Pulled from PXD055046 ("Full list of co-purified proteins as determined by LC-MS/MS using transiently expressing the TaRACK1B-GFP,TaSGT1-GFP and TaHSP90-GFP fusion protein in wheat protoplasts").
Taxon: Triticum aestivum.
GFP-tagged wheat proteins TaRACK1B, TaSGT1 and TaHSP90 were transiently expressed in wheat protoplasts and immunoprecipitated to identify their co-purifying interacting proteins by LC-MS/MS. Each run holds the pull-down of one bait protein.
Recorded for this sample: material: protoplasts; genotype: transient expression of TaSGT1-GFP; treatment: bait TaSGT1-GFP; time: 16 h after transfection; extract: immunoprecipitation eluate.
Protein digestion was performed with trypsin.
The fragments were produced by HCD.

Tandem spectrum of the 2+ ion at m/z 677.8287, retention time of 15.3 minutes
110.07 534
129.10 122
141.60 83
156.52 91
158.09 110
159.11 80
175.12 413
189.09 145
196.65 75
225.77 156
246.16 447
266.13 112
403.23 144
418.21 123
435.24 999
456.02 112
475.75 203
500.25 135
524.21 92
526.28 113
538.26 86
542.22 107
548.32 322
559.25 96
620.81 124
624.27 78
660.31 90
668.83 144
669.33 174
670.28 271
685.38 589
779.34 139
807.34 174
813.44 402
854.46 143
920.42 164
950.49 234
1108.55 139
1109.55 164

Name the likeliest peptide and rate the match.
DSTTHQHIPYR
Confidence: 0.90

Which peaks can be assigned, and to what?
- H immonium, 110.07
- y1-NH3, 158.09
- y1, 175.12
- internal ST, 189.09
- internal HQ, 266.13
- y3-NH3, 418.21
- y3, 435.24
- y7++, 475.75
- b9-H2O++, 500.25
- b5-H2O, 524.21
- y8++, 526.28
- b5, 542.22
- y4, 548.32
- precursor-H2O++, 668.83
- precursor-NH3++, 669.33
- b6, 670.28
- y5, 685.38
- a7, 779.34
- b7, 807.34
- y6, 813.44
- b8, 920.42
- y7, 950.49

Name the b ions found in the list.
b5, b6, b7 and b8.